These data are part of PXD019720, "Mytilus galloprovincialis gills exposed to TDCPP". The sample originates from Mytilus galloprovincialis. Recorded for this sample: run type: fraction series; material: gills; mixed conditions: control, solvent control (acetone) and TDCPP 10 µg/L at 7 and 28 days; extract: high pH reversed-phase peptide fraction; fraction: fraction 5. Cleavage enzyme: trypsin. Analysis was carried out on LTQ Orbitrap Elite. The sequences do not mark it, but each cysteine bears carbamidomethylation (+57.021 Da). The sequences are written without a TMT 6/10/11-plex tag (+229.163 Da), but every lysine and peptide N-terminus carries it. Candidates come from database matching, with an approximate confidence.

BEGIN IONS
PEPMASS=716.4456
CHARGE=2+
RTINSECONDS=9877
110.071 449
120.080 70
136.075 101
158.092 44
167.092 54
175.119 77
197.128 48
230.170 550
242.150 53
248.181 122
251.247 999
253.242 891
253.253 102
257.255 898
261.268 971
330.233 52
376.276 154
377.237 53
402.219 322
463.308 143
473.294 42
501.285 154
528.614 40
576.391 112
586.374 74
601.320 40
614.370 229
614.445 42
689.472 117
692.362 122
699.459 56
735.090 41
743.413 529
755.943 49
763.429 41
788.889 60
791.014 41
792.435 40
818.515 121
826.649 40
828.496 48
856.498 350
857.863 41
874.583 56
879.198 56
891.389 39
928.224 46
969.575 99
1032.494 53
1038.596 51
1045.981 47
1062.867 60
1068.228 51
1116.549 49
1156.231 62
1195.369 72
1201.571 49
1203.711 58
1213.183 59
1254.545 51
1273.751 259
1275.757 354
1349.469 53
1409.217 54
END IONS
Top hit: GDVLELISK [99%]
Modified residues: only the fixed ones
Calculated monoisotopic mass: 1430.8750 Da
Precursor mass error: +1.1 ppm
Share of listed intensity explained: 30%
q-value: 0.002
Source protein: Proto-oncogene C-crk (MGAL_10B014423, A0A8B6EKI7)
Position in protein: 130-138
Precursor neutral mass: 1430.877 Da
Residues whose order the peaks leave open: G1-D2
Peak identities: y1 at 376.28, y2 at 463.31, y3 at 576.39, y4 at 689.47, y5 at 818.52, b2 at 402.22, b3 at 501.29, b4 at 614.37, b5 at 743.41, b6 at 856.50, b7 at 969.58, b8-H2O at 1038.60, a3 at 473.29, a4 at 586.37, whole tag at 230.17